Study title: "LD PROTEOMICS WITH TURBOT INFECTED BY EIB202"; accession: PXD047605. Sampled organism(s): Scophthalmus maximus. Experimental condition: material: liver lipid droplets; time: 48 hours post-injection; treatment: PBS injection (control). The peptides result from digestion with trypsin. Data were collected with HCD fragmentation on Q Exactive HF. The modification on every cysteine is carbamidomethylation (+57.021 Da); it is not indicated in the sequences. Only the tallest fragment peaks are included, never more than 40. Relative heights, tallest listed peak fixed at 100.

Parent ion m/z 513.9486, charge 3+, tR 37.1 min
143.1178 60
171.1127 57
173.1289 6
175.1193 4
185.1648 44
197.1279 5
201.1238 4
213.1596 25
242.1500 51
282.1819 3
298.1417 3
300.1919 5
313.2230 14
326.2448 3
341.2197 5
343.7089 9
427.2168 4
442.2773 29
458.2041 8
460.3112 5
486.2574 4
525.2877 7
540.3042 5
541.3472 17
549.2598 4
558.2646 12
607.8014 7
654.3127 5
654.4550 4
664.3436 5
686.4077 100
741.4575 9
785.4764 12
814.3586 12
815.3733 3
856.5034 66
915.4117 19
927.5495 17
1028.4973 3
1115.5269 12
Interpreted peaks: {"175.1193": "y1", "525.2877": "y5", "814.3586": "y7", "915.4117": "y8", "458.2041": "y8²⁺", "1028.4973": "y9", "1115.5269": "y10", "558.2646": "y10²⁺", "607.8014": "y11²⁺", "664.3436": "y12²⁺", "213.1596": "b2", "326.2448": "b3", "549.2598": "y10-H2O²⁺", "185.1648": "a2", "282.1819": "LVS-H2O internal", "300.1919": "LVS internal"}
Proposed sequence: LVLVSLTCEGGHVR (near certain, 99%)
Modified residues: only the fixed ones | Share of listed intensity explained: 26% | Bond coverage: 8 of 13 | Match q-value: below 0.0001 | Measured neutral mass: 1538.824 Da
Likely also present: VAAVPESLLK (2+, m/z 513.81): b2 171.1127, b3 242.1500, b4 341.2197, y4 460.3112, y6 686.4077, y7 785.4764, y9 927.5495